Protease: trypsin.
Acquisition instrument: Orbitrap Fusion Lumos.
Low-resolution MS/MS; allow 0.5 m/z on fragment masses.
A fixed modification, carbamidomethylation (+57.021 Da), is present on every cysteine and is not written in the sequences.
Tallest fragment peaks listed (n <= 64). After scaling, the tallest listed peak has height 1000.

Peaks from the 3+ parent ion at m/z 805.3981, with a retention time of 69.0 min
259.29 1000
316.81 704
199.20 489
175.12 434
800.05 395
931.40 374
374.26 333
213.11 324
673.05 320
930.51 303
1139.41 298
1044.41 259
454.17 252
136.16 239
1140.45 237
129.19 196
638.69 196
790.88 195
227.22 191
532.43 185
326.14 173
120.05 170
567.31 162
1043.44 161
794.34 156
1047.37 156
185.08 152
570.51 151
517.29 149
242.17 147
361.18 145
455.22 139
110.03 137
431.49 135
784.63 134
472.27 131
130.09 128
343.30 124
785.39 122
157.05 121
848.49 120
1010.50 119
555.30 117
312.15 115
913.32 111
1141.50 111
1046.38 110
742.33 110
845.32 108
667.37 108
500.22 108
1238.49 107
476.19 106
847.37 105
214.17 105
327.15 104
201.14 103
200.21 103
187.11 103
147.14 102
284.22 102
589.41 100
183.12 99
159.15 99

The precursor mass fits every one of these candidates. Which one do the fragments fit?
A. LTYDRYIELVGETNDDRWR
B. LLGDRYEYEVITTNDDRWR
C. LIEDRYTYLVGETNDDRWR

Result: B, LLGDRYEYEVITTNDDRWR.

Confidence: 0.99
Annotated peaks: 259.29 y3(2+), 316.81 y4(2+), 199.20 a2, 175.12 y1, 374.26 y5(2+), 673.05 y15(3+), 930.51 y14(2+), 1139.41 b9, 136.16 immonium Y, 1140.45 b9 13C, 638.69 y10(2+), 227.22 b2, 532.43 y8(2+), 570.51 b9(2+), 517.29 y3, 361.18 y2, 431.49 y6(2+), 784.63 y12(2+), 157.05 y1-H2O, 1010.50 b8, 555.30 b5, 1046.38 y8-NH3, 500.22 y3-NH3, 1238.49 b10, 847.37 b7, 284.22 b3, 159.15 immonium W